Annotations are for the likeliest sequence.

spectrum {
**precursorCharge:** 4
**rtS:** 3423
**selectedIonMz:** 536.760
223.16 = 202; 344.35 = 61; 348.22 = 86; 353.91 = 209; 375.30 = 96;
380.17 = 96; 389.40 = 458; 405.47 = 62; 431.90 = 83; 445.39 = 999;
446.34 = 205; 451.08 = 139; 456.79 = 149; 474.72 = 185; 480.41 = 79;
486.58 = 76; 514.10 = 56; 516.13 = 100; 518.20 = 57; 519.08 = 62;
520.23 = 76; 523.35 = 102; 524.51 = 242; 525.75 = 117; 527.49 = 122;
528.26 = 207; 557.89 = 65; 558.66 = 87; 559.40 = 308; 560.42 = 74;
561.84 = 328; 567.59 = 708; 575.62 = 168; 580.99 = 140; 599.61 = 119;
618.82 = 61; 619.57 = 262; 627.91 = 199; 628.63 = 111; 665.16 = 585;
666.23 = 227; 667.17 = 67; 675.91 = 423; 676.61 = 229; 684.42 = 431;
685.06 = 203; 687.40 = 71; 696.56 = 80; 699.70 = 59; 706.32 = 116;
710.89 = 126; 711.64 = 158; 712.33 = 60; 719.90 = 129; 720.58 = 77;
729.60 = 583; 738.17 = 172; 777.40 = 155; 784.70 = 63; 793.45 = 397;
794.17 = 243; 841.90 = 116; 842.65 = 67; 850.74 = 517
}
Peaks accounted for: 348.22 -> y4; 445.39 -> y5 +P; 223.16 -> y5^2; 559.40 -> y6 +N; 687.40 -> y7 +Q; 344.35 -> y7^2; 627.91 -> y12^2; 684.42 -> y13^2 +I; 456.79 -> y13^3; 719.90 -> y14^2 +A; 480.41 -> y14^3; 520.23 -> b4; 706.32 -> b5 +W; 353.91 -> b5^2; 777.40 -> b6 +A; 389.40 -> b6^2; 665.16 -> b11^2; 729.60 -> b12^2 +E; 793.45 -> b13^2 +Q; 850.74 -> b14^2 +N; 567.59 -> b14^3; 599.61 -> y11^2 or b10^2; 446.34 -> y5+i; 560.42 -> y6+i
Peptide: FKEDWAIGHLMEQNPGGSK - high
Mods: none
Molecular formula: C95H142N26O29S
Calculated monoisotopic mass: 2143.0157 Da
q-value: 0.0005
Measured neutral mass: 2143.011 Da

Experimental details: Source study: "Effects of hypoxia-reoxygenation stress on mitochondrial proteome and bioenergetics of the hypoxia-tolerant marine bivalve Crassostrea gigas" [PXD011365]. The sample comes from Magallana gigas. Experimental condition: material: gill mitochondria. Proteolytic enzyme: trypsin. The experiment used CID for fragmentation. Fragment masses are of low resolution, good to about 0.5 m/z.